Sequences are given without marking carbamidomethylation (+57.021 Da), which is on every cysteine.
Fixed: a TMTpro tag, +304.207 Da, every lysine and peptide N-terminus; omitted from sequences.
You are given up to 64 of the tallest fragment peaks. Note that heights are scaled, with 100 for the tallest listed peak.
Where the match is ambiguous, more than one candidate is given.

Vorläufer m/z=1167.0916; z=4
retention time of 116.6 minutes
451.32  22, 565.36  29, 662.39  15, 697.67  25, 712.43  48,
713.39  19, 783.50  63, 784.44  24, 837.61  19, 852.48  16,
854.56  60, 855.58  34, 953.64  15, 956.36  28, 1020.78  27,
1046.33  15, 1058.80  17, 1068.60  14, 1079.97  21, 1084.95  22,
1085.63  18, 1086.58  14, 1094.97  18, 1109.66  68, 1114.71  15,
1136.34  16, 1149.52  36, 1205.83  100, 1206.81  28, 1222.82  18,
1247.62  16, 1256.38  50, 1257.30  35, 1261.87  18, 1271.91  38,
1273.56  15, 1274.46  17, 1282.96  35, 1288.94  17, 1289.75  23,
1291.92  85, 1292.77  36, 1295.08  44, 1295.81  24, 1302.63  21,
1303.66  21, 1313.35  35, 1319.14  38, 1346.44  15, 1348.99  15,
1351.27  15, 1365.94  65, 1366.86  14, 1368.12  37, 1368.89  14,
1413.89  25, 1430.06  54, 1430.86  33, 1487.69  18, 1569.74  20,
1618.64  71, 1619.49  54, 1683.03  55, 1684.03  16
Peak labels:
y1 451.32
y2 565.36
y3 712.43
y4 783.50
y5 854.56
y6 953.64
y7 1068.60
y9 1302.63
b7^2 697.67
b12^2 956.36
b13^2 1020.78
b16^2 1205.83
b17^2 1256.38
b18^2 1291.92
b20^2 1430.06
b21^2 1487.69
b23^2 1618.64
y5-17 837.61
b18-18^2 1282.96
y3 M+1 713.39
y4 M+1 784.44
y5 M+1 855.58
y9 M+1 1303.66
Interpretation: VVEDDKVGTDMLEEQITAFEDYVQSM[Oxidation]DVAAFNK 99%
Modifications: oxidation on M26; Elemental formula: C186[13C]21H325N41[15N]6O69S2; Matched intensity: 45%; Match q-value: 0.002; Termini: one end was not made by the enzyme; Residues whose order the peaks leave open: V1-V7, G8-L12, E14-I16, F19-E20, Y22-V23, S25-M26

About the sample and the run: Taxon: Homo sapiens. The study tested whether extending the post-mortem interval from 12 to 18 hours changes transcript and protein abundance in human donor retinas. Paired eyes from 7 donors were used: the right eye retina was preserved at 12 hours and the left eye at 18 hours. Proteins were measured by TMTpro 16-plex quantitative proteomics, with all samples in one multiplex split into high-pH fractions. The sample: material: retina (macular punch inferior to fovea); mixed in multiplex: post-mortem interval 12 h and 18 h, 7 donors; fraction: high pH fraction 27% acetonitrile. Protease: trypsin. The instrument was Orbitrap Eclipse, and the fragmentation method was CID. Fragment m/z values are accurate only to about 0.5.